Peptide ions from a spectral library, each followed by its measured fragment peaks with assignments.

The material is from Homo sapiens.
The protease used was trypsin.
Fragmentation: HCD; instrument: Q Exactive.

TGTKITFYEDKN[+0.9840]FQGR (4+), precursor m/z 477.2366
129.10 91
131.08 11 a2
136.08 100 Y immonium
158.09 6 y1-NH3
159.08 10 b2
175.12 10 y1
198.12 8
212.14 6 internal-TK-H2O
221.13 14 internal-TF-CO
226.12 16
230.15 7 internal-TK
232.14 21 y2
235.11 4
237.16 4
244.13 19 internal-DK
249.12 7 internal-TF
265.12 16 internal-YE-CO
269.16 5
278.68 5
283.14 14 internal-FY-CO
293.11 8 internal-YE
311.14 6 internal-FY
337.15 7
343.17 4 y3-NH3
343.24 4 internal-TKI
344.20 4
352.21 4
355.16 7 internal-EDK-H2O
360.20 20 y3
367.19 4 y6-NH3 2+
370.21 6 b4-H2O
373.17 6 internal-EDK
375.70 18 y6 2+
382.25 4
388.22 5 b4
400.25 6 internal-GTKI
424.21 6 y7-H2O 2+
424.70 4 y7-NH3 2+
425.20 5
433.21 21 y7 2+
470.19 5
483.29 11 b5-H2O
488.73 29 y8-H2O 2+
490.24 4 y4-NH3
497.73 12 y8 2+
501.31 8 b5
507.27 57 y4
570.26 3 b10-NH3 2+
576.29 4
579.26 22 y9 2+
584.34 12 b6-H2O
602.36 17 b6
605.27 7 y5-NH3
622.29 86 y5
648.37 4
652.80 7 y10 2+
703.32 9 y11 2+
731.41 11 b7-H2O
749.42 13 b7
750.39 18 y6
759.86 6 y12 2+
865.42 24 y7
994.46 12 y8
1157.52 6 y9
Confidence in the match: confident, 99%

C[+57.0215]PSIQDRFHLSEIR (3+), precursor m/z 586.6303
129.07 11
129.10 61
130.07 76
132.08 20
132.10 17
133.04 31 a1
136.08 100
141.07 11
143.12 24
146.06 19
157.10 11
158.09 13 y1-NH3
159.08 17
159.09 79
167.08 11
169.10 12
170.06 21
171.11 39
173.13 25
175.09 17
175.12 89 y1
183.15 11
185.09 14
187.07 13
197.13 12
201.12 24
212.10 13
213.09 14
215.14 12
225.16 12
229.12 54
249.09 11
270.12 11
270.18 50
274.12 11
277.66 16
286.14 12
288.20 45 y2
300.16 33
304.16 15
318.17 16
343.17 19
371.23 12
375.24 18
399.22 20
417.24 37 y3
504.28 15 y4
506.24 17
529.30 17 y8 2+
533.29 13 y13 3+
537.27 16
554.31 29
577.30 13
580.63 14 prec-H2O 3+
580.96 23 prec-NH3 3+
617.37 13 y5
650.84 28 y10 2+
669.34 34
707.39 24 y11 2+
717.37 19
750.90 56 y12 2+
788.41 13
799.43 21 y13 2+
813.38 16
Confidence in the match: confident, 99%

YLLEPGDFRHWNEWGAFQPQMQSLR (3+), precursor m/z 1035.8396
129.10 11
130.07 6
136.08 64 Y immonium
143.85 7
143.90 4
159.09 13 W immonium
173.13 8 internal-SL-CO
175.12 14 y1
199.18 7 internal-LL-CO
201.12 3 internal-SL
215.14 10 internal-LE-CO
226.12 3 internal-QP
227.18 8 internal-LL
243.13 18 internal-LE
249.16 75 a2
277.12 3
277.15 100 b2
293.11 6
294.95 8
390.24 20 b3
406.20 7
491.29 6 a4
519.28 8 b4
570.76 3
692.31 7
727.83 5
829.40 6 b13 2+
842.41 3 y7-NH3
859.44 48 y7
865.39 6
986.47 6 b16 2+
987.50 13 y8
1011.45 7
1060.51 3
1086.52 5
1124.53 3
1134.57 12 y9
1139.50 6
1151.02 3 y18-NH3 2+
1159.56 26 y18 2+
1161.03 11
1205.61 3 y10
1206.60 7
1217.57 3
1228.59 5 b10
1246.09 5
1262.64 18 y11
1263.62 14
1285.60 9 y21-NH3 2+
1286.58 12
1294.12 65 y21 2+
1350.12 5 y22-NH3 2+
1358.64 10 y22 2+
1359.13 19
1406.68 3 y23-NH3 2+
1415.16 16 y23 2+
1448.72 8 y12
1449.70 9
1577.77 3 y13
1578.74 9
1691.79 3 y14
1693.79 4
1728.79 6
1729.77 3
Confidence in the match: confident, 99%

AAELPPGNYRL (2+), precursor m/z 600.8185
129.10 5
130.05 2
130.07 4
134.08 5
136.08 25 Y immonium
143.08 56 b2
155.08 2 internal-PG
159.08 3
159.09 4
166.09 3
169.10 2
175.12 5
183.15 3 internal-LP-CO
187.14 4
197.13 4
201.09 5 internal-AE
211.14 3 internal-LP
213.09 4
215.14 5 internal-EL-CO
235.13 3
240.13 2
243.13 5 internal-EL
244.13 5 a3
249.16 9
253.12 2
263.12 2
270.12 5
272.12 58 b3
277.15 6
314.17 3 internal-AEL
324.16 2
340.19 2 internal-ELP
343.17 8
352.18 6
357.22 3 a4
359.20 3
360.20 15 y6 2+
369.18 3
385.21 3 b4
408.72 46 y7 2+
451.27 9 y3
478.24 4
506.24 10
523.27 3
606.30 3
622.33 5 y5
623.32 2
669.33 2
685.34 4 internal-PPGNYR
686.33 2
702.37 3
703.35 10
718.31 11
719.39 30
721.38 2
766.39 3
798.43 4
799.41 12 y7-NH3
816.44 100 y7
823.41 6
929.52 6 y8
936.50 4
1037.54 2
1058.56 3 y9
Confidence in the match: confident, 99%

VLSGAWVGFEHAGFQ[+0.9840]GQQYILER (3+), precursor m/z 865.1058
129.10 14
130.07 14
136.08 30 Y immonium
145.06 6 internal-SG
159.09 84 W immonium
173.13 11 internal-LS-CO
175.12 54 y1
185.16 100 a2
187.09 5
201.12 17 internal-LS
209.10 14 internal-HA
213.16 56 b2
216.10 23 internal-SGA
240.13 5
258.12 6 internal-AW
258.16 6 internal-WV-CO
267.11 17 internal-EH
286.16 6 internal-WV
287.17 5
304.16 12 y2
315.17 19
329.18 12 internal-LSGA
339.20 5 b4-H2O
374.18 16
402.18 34 internal-SGAW
417.25 27 y3
428.25 5 b5
443.20 6
471.20 16 internal-GFEH
473.25 6
501.25 19
515.26 7
530.33 12 y4
542.24 17
570.27 6
614.33 6 b6
693.39 14 y5
746.33 6
774.38 54 y13 2+
807.39 6
821.45 6 y6
912.44 17 y15 2+
931.95 13 y16-H2O 2+
940.44 5
940.95 78 y16 2+
955.45 6
971.44 12
981.48 11 y17-H2O 2+
990.48 44 y17 2+
1006.53 20 y8
1083.52 26 y18 2+
1119.56 7
1135.57 43 y9
1147.56 14 y20 2+
1182.07 5 y21-H2O 2+
1191.08 36 y21 2+
1247.60 6 y22 2+
1282.64 18 y10
1283.62 6
1339.67 61 y11
1410.70 90 y12
1547.76 13 y13
1676.82 14 y14
1880.89 24 y16
Confidence in the match: confident, 98%

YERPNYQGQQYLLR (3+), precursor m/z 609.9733
129.07 6
129.10 5
136.08 100 Y immonium
147.04 5
158.09 3 y1-NH3
169.06 6
175.12 27 y1
181.10 4
186.09 8 internal-QG
193.10 5
212.10 7 internal-PN
240.10 4
247.11 4
249.16 4
265.12 14 a2
271.18 6 y2-NH3
288.20 18 y2
292.13 6 internal-YQ
293.11 7 b2
297.12 5
314.15 5 internal-QGQ
330.66 5 b5 2+
337.70 6
375.16 3 internal-PNY
389.68 4
398.19 25
401.29 21 y3
401.73 6
412.19 10 b6 2+
420.70 11
449.21 18 b3
467.71 4 b7-NH3 2+
476.22 6 b7 2+
504.73 5 b8 2+
548.29 4
564.35 39 y4
632.31 6 a5
659.33 6
660.31 45 b5
674.40 4
675.38 12 y5-NH3
692.41 45 y5
759.89 4 y12-NH3 2+
760.39 4 y12-NH3 2+ isotope
768.41 8 y12 2+
788.37 4
795.38 20 a6
803.44 6 y6-NH3
820.47 11 y6
823.37 23 b6
824.92 3
832.94 4 y13 2+
833.43 4
840.40 7
860.46 14 y7-NH3
877.49 57 y7
923.44 5 a7
951.43 13 b7
971.50 5
980.46 4 a8
988.52 7 y8-NH3
1005.55 6 y8
1008.45 10 b8
1136.51 7 b9
Confidence in the match: confident, 99%